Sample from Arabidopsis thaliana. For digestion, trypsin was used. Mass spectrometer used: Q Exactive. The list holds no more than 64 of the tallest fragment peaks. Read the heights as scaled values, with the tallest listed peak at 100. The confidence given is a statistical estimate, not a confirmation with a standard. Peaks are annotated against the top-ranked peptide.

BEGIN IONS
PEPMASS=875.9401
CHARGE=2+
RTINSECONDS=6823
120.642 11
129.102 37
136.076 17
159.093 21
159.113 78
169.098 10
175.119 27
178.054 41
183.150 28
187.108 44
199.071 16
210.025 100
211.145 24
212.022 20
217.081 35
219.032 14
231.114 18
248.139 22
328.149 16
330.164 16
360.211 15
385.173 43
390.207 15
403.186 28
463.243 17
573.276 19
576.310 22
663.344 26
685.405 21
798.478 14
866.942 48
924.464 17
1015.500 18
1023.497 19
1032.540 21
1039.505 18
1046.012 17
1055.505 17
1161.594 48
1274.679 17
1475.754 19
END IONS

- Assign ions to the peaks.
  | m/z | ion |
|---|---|
| 175.119 | y1 +R |
| 390.207 | y3 +TN |
| 576.310 | y5 +SV |
| 663.344 | y6 +S |
| 1032.540 | y9 +QQL |
| 1161.594 | y10 +E |
| 1274.679 | y11 +I |
| 1475.754 | y13 +SN |
| 1015.500 | y9-NH3 |
| 573.276 | b5-NH3 |
| 248.139 | a2 |
| 866.942 | precursor-H2O²⁺ |

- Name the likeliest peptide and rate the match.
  {"QFSNIEQQLSSVTNR": "99%"}

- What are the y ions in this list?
  y1, y3, y5, y6, y9, y10, y11 and y13.